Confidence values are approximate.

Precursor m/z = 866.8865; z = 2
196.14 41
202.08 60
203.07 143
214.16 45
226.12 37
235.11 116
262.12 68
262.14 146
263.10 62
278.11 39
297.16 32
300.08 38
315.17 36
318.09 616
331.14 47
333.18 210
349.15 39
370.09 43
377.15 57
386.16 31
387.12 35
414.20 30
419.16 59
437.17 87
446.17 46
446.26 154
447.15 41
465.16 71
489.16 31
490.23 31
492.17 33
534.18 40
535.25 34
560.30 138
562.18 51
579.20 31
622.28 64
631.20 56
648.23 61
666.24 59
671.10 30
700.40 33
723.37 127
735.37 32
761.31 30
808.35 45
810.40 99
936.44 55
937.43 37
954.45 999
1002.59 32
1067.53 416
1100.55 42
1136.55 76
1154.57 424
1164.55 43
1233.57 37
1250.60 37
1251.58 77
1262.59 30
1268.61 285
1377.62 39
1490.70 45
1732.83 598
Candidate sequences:
1. SDDFNSLSGSYNLADK (secure, 99%)
Calculated monoisotopic mass: 1731.7588 Da
Matched intensity: 76%
Bonds covered: 12 of 15
Protein: Essential nuclear protein 1 (ENP1, P38333)
Taxon: Saccharomyces cerevisiae
Assignments:
- internal NS, 202.08
- b2, 203.07
- internal DF-28, 235.11
- internal FN, 262.12
- y2, 262.14
- internal DF, 263.10
- internal YN, 278.11
- b3-18, 300.08
- y3-18, 315.17
- b3, 318.09
- internal FNS-18, 331.14
- y3, 333.18
- internal FNS, 349.15
- internal DFN, 377.15
- internal NLAD, 414.20
- a4, 437.17
- y4, 446.26
- b4-18, 447.15
- b4, 465.16
- internal DDFN, 492.17
- y5, 560.30
- b5-17, 562.18
- b5, 579.20
- b6-18, 648.23
- b6, 666.24
- y6, 723.37
- b7-18, 761.31
- y7, 810.40
- y9-18, 936.44
- y9-17, 937.43
- y9, 954.45
- y10, 1067.53
- y11-18, 1136.55
- y11, 1154.57
- y12-18, 1250.60
- y12-17, 1251.58
- y12, 1268.61

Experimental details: The material is from Saccharomyces cerevisiae. Sample details: material: affinity pull-down eluate. The peptides result from digestion with trypsin. Data acquired on Orbitrap Fusion Lumos. The peak lists were processed by MaxQuant, which moves fragments of known charge to their 1+ m/z.